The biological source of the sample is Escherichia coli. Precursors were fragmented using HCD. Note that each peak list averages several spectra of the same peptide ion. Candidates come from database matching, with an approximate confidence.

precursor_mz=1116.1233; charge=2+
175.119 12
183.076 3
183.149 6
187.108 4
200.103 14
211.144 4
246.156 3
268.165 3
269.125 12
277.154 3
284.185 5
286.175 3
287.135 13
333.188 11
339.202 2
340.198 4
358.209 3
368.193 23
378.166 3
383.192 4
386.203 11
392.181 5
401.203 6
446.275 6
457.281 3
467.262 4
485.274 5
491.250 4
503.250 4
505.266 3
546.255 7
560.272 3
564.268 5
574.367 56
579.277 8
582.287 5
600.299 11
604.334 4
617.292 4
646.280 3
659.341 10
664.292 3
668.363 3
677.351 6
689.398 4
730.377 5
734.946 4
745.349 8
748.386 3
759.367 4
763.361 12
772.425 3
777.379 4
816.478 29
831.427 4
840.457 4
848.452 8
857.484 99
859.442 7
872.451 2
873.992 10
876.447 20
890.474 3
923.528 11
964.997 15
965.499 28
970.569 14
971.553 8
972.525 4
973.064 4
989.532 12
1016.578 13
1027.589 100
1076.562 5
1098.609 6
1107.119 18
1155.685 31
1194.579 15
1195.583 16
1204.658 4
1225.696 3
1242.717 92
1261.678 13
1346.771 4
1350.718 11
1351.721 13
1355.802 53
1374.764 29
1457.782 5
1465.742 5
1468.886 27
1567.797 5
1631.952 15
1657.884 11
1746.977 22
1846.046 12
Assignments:
175.119 y1
246.156 y2
333.188 y3
446.275 y4
574.367 y5
689.398 y6
857.484 y8
970.569 y9
1027.589 y10
1155.685 y11
1242.717 y12
1355.802 y13
1468.886 y14
734.946 y14++
1631.952 y15
816.478 y15++
1746.977 y16
873.992 y16++
1846.046 y17
923.528 y17++
973.064 y18++
1016.578 y19++
200.103 b2
287.135 b3
386.203 b4
485.274 b5
600.299 b6
763.361 b7
876.447 b8
989.532 b9
1076.562 b10
1204.658 b11
1261.678 b12
1374.764 b13
1657.884 b16
840.457 y8-NH3
1225.696 y12-NH3
183.076 b2-NH3
269.125 b3-H2O
368.193 b4-H2O
467.262 b5-H2O
582.287 b6-H2O
745.349 b7-H2O
358.209 a4
457.281 a5
848.452 a8
1346.771 a13
1107.119 precursor-H2O++
183.149 int IP-CO
187.108 int SV
211.144 int IP
268.165 int GIP
277.154 int YL
286.175 int SVV
339.202 int GIPA
378.166 int VDY
392.181 int DYL
401.203 int SVVD
491.250 int VDYL
505.266 int DYLI
ID: AQSVVDYLISKGIPADKISAR, probability 99%
Molecular formula: C99H167N27O31
Calculated mass: 2230.2321 Da
Explained intensity: 79%
Source protein: Outer membrane protein A (ompA, P0A910)
Protein positions: 278-298
Taxon: Escherichia coli
Order taken from the database: A1-Q2, P14-A15